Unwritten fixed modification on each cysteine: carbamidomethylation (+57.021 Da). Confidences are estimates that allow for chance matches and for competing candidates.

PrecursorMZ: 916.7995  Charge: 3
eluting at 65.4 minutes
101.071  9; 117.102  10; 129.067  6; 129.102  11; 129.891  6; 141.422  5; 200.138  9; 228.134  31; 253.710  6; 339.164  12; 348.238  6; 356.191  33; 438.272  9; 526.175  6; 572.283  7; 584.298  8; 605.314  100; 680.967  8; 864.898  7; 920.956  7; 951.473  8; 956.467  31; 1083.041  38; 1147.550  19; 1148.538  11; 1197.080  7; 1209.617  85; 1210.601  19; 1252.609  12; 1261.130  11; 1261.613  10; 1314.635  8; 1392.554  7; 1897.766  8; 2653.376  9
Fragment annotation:
* 605.31 = y10++
* 1209.62 = y10
* 1083.04 = y20++
* 356.19 = b3
* 228.13 = b2
* 1147.55 = y21++
* 339.16 = b3-NH3
* 1252.61 = y23-NH3++
* 1261.13 = y23++
* 101.07 = imm(Q)
* 438.27 = PQVI internal
* 200.14 = a2
* 584.30 = b5
* 920.96 = y17++
* 1197.08 = y22++
Peptide: VQQVEPQVISAGTSDPPPRTDIEER
Probability: 90%
Mods: none | Formula: C116H190N34O43 | Precursor mass error: +1.5 ppm | Bond coverage: 6 of 24 | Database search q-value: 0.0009 | Protein: Uncharacterized protein (AXG93_903s1110, A0A176VZB9) | Organism: Marchantia polymorpha | Order taken from the database: V1-Q2, P6-V8, I9-D15, P16-R25

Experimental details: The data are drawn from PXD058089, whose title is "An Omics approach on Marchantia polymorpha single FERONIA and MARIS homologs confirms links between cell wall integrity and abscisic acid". Species: Marchantia polymorpha. Sample conditions: run type: fraction series; material: thallus with rhizoids; pooled conditions: Tak-1, Tak-2, Mpfer-1, Mpmri-1; extract: strong cation exchange fractionation; fraction: SCX fraction 6. Enzyme: trypsin. The measurements used Q Exactive Plus as the mass spectrometer and HCD for fragmentation.